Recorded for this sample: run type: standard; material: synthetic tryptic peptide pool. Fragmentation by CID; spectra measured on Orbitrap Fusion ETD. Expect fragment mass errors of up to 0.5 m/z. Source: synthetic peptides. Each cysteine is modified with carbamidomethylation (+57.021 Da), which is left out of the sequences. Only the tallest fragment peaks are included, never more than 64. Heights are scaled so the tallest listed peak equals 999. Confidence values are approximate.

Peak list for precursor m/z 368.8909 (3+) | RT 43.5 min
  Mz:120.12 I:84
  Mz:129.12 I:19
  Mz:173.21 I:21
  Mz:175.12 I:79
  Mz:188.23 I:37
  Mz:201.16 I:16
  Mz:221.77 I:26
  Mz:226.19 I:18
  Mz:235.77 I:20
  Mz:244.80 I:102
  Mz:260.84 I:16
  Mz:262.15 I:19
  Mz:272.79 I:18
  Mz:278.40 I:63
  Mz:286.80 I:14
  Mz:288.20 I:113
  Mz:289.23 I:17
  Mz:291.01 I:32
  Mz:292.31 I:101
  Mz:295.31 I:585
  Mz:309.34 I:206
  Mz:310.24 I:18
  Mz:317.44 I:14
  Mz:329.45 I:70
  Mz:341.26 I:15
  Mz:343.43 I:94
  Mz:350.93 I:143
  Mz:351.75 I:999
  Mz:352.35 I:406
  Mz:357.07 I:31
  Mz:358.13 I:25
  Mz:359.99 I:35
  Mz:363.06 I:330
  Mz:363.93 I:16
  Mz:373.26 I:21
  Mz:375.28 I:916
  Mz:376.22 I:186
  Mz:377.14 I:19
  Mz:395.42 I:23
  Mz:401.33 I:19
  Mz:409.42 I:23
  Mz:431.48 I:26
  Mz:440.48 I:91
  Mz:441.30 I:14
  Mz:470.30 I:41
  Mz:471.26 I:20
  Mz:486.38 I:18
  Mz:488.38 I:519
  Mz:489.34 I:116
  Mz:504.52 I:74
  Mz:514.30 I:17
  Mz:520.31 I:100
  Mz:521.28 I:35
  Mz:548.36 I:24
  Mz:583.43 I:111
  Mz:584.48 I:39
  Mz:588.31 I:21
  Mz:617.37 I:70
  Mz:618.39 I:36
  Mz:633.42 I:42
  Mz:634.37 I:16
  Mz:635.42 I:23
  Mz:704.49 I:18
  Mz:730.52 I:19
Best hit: PKFPFLSIR (0.99)
PTMs: none | Chemical formula: C55H85N13O11 | Theoretical neutral mass: 1103.6492 Da | Explained intensity: 47% | Bonds covered: 8 of 8 | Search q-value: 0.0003 | Neutral mass: 1103.651 Da
Fragment ions:
  Mz:120.12 I:84 annotation:imm F
  Mz:129.12 I:19 annotation:unknown
  Mz:173.21 I:21 annotation:unknown
  Mz:175.12 I:79 annotation:y1
  Mz:188.23 I:37 annotation:y3²⁺
  Mz:201.16 I:16 annotation:unknown
  Mz:221.77 I:26 annotation:unknown
  Mz:226.19 I:18 annotation:unknown
  Mz:235.77 I:20 annotation:unknown
  Mz:244.80 I:102 annotation:y4²⁺
  Mz:260.84 I:16 annotation:unknown
  Mz:262.15 I:19 annotation:unknown
  Mz:272.79 I:18 annotation:unknown
  Mz:278.40 I:63 annotation:unknown
  Mz:286.80 I:14 annotation:unknown
  Mz:288.20 I:113 annotation:y2
  Mz:289.23 I:17 annotation:unknown
  Mz:291.01 I:32 annotation:unknown
  Mz:292.31 I:101 annotation:unknown
  Mz:295.31 I:585 annotation:unknown
  Mz:309.34 I:206 annotation:b5²⁺ or y5-H2O²⁺
  Mz:310.24 I:18 annotation:unknown
  Mz:317.44 I:14 annotation:unknown
  Mz:329.45 I:70 annotation:unknown
  Mz:341.26 I:15 annotation:unknown
  Mz:343.43 I:94 annotation:unknown
  Mz:350.93 I:143 annotation:unknown
  Mz:351.75 I:999 annotation:unknown
  Mz:352.35 I:406 annotation:unknown
  Mz:357.07 I:31 annotation:unknown
  Mz:358.13 I:25 annotation:unknown
  Mz:359.99 I:35 annotation:unknown
  Mz:363.06 I:330 annotation:prec-H2O³⁺
  Mz:363.93 I:16 annotation:unknown
  Mz:373.26 I:21 annotation:b3
  Mz:375.28 I:916 annotation:y3
  Mz:376.22 I:186 annotation:y3 13C
  Mz:377.14 I:19 annotation:unknown
  Mz:395.42 I:23 annotation:unknown
  Mz:401.33 I:19 annotation:unknown
  Mz:409.42 I:23 annotation:b7²⁺
  Mz:431.48 I:26 annotation:unknown
  Mz:440.48 I:91 annotation:y7²⁺
  Mz:441.30 I:14 annotation:unknown
  Mz:470.30 I:41 annotation:b4
  Mz:471.26 I:20 annotation:unknown
  Mz:486.38 I:18 annotation:unknown
  Mz:488.38 I:519 annotation:y4
  Mz:489.34 I:116 annotation:y4 13C
  Mz:504.52 I:74 annotation:y8²⁺
  Mz:514.30 I:17 annotation:unknown
  Mz:520.31 I:100 annotation:unknown
  Mz:521.28 I:35 annotation:unknown
  Mz:548.36 I:24 annotation:unknown
  Mz:583.43 I:111 annotation:unknown
  Mz:584.48 I:39 annotation:unknown
  Mz:588.31 I:21 annotation:unknown
  Mz:617.37 I:70 annotation:b5
  Mz:618.39 I:36 annotation:unknown
  Mz:633.42 I:42 annotation:unknown
  Mz:634.37 I:16 annotation:unknown
  Mz:635.42 I:23 annotation:y5
  Mz:704.49 I:18 annotation:unknown
  Mz:730.52 I:19 annotation:unknown